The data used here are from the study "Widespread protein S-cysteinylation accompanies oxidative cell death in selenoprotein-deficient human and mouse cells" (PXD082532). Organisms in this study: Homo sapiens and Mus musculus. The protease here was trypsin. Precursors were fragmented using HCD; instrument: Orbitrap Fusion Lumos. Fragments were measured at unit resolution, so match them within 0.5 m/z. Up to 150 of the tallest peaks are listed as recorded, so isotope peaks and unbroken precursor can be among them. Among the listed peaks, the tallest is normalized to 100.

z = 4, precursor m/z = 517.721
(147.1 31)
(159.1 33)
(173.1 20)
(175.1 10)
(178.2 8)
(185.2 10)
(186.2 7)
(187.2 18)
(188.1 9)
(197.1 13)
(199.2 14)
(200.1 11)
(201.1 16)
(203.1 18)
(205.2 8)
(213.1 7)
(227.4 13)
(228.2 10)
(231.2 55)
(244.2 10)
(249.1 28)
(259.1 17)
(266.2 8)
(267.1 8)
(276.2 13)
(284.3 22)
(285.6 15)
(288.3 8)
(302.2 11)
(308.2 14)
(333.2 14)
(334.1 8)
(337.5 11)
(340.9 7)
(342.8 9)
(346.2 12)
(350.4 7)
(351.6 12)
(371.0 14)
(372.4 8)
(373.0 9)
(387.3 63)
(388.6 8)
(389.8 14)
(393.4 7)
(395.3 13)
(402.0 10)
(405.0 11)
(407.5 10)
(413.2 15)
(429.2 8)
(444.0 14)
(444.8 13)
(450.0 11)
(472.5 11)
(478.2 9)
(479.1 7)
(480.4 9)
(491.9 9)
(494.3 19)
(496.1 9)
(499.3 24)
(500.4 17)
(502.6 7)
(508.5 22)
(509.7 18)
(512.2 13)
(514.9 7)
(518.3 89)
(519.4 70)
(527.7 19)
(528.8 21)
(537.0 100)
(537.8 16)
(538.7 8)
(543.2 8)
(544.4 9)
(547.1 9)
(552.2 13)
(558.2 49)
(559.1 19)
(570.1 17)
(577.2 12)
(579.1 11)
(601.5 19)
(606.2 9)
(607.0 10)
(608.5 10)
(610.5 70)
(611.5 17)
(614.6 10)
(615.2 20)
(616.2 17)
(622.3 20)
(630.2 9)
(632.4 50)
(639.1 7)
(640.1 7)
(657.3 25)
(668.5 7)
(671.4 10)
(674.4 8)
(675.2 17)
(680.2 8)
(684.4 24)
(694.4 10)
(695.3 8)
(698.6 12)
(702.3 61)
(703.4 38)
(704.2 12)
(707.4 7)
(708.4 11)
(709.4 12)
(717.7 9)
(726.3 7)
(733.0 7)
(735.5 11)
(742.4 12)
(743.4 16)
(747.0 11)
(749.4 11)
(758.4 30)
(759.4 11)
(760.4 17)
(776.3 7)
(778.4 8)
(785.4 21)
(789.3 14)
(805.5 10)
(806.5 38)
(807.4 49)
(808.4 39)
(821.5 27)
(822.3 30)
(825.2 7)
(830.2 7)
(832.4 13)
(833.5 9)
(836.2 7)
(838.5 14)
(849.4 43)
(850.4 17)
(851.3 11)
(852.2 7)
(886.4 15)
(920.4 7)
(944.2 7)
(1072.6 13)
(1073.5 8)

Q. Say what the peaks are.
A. 147.1 y1, 201.1 a1, 284.3 y2, 393.4 y6 2+, 429.2 y3-H2O, 508.5 y8 2+, 537.0 y9 2+, 610.5 y10 2+, 615.2 b4, 702.3 b5, 785.4 y6, 849.4 b6, 850.4 b6 M+1, 886.4 y7, 920.4 y15 2+, 1072.6 y9, 1073.5 y9 M+1

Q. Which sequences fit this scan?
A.
#1 C(nem)RDDSFFGETSHNYHK, probability 99%

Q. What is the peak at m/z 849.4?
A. mz=849.4; ion=b6; description=the first 6 residues (CRDDSF), charge 1+

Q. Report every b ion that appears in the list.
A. b4, b5 and b6.

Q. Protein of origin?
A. Matrin-3 (MATR3, P43243, Homo sapiens), residues 230 to 245 (other genes whose proteins hold it: 2).

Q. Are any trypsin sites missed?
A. The missed-cleavage count is 1, with no cut after R2.